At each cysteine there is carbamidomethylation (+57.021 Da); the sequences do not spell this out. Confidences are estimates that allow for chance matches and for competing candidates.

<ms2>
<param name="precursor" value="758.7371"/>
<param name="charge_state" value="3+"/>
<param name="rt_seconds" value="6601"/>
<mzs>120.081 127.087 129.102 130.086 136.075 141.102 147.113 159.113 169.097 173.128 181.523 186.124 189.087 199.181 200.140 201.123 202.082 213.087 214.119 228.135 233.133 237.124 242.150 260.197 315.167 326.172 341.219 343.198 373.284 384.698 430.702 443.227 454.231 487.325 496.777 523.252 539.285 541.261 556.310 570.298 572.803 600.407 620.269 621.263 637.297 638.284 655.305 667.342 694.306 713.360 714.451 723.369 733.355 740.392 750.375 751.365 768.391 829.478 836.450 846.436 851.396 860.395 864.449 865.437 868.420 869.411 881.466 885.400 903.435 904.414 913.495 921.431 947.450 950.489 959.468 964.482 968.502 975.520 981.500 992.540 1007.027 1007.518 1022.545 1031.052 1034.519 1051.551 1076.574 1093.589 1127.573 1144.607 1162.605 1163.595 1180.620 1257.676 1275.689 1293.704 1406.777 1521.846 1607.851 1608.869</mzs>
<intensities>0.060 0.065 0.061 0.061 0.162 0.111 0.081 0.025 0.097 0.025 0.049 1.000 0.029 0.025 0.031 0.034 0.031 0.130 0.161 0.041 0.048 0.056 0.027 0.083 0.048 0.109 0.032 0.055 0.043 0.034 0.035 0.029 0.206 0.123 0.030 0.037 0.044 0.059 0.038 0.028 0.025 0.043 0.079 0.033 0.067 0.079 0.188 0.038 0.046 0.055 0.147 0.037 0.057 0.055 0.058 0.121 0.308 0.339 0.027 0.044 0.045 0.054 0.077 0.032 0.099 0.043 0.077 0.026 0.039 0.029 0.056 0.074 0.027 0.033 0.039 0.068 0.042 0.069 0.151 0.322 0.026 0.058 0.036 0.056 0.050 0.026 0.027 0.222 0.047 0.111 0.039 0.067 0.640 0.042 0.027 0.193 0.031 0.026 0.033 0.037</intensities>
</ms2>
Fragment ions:
y1 +K: 147.113
y2 +L: 260.197
y3 +L: 373.284
y4 +N: 487.325
y5 +L: 600.407
y6 +N: 714.451
y7 +D: 829.478
y8 +Y: 992.540
y8++: 496.777
y9 +T: 1093.589
y10 +S: 1180.620
y11 +L: 1293.704
y12 +L: 1406.777
y14 +SN: 1607.851
y18++: 1031.052
b2 +NV: 214.119
b5 +PDL: 539.285
b6 +Q: 667.342
b8 +SN: 868.420
b9 +L: 981.500
y1-H2O: 129.102
y1-NH3: 130.086
y8-NH3: 975.520
y10-H2O: 1162.605
y11-H2O: 1275.689
y18-NH3++: 1022.545
b8-NH3: 851.396
b9-NH3: 964.482
b10-H2O: 1076.574
b11-H2O: 1163.595
a2: 186.124
internal LS-CO: 173.128
internal ST: 189.087
internal NL-CO: 200.140
internal LS: 201.123
internal SN: 202.082
internal PD: 213.087
internal NL: 228.135
internal LQ: 242.150
internal SNL: 315.167
internal PDL: 326.172
internal NLL: 341.219
internal LQSN: 443.227
internal PDLQ: 454.231
internal PDLQS: 541.261
internal PDLQSN: 655.305
Imm-Y: 136.075
Putative peptide: NVPDLQSNLLSTYDNLNLLK (prob. 0.99)
Calculated mass: 2273.1903 Da
Mass error: -0.4 ppm
Explained intensity: 65%
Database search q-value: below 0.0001
From protein: Zinc metalloprotease egy2 (KIW84_021136, A0A9D4YCN1)
Residues: 251-270

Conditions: Sample organism: Lathyrus oleraceus. The sample: material: chloroplast membrane fraction; extract: sucrose gradient membrane fraction, in-gel tryptic digest. Proteolysis: trypsin. Instrument for these spectra: Orbitrap Eclipse.